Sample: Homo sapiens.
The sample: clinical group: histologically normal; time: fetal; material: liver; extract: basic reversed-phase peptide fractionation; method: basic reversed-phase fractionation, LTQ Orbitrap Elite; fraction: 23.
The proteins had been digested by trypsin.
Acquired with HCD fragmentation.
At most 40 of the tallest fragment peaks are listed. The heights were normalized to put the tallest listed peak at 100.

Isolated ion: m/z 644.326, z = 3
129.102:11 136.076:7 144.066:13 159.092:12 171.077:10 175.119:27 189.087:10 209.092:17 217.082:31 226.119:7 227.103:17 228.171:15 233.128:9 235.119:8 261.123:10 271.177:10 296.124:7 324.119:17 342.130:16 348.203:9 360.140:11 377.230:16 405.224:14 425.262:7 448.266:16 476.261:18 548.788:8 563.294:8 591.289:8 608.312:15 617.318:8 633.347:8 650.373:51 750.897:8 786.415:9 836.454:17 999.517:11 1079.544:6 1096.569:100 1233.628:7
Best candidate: [Carbamyl]-TTNAGPLHPYWPQHLR
Confidence: 0.99
Formula: C88H127N27O23
Monoisotopic mass: 1929.9598 Da
Organism: Homo sapiens
Observed mass: 1929.956 Da
Order taken from the database: T1-N3, G5-L7, P12-Q13, H14-L15
Fragment annotation: y8 at 1096.569 | y5 at 650.373 | y1 at 175.119 | int. PQHL at 476.261 | y6 at 836.454 | int. GPLH at 405.224 | immonium W at 159.092 | y7 at 999.517 | int. PY at 261.123 | y2-NH3 at 271.177 | int. PY-CO at 233.128 | int. PLH at 348.203 | y13++ at 786.415 | y8++ at 548.788 | y12++ at 750.897 | int. HP at 235.119 | y9++ at 617.318 | y5-NH3 at 633.347 | y3 at 425.262 | int. PQ at 226.119 | y9 at 1233.628 | immonium Y at 136.076 | y8-NH3 at 1079.544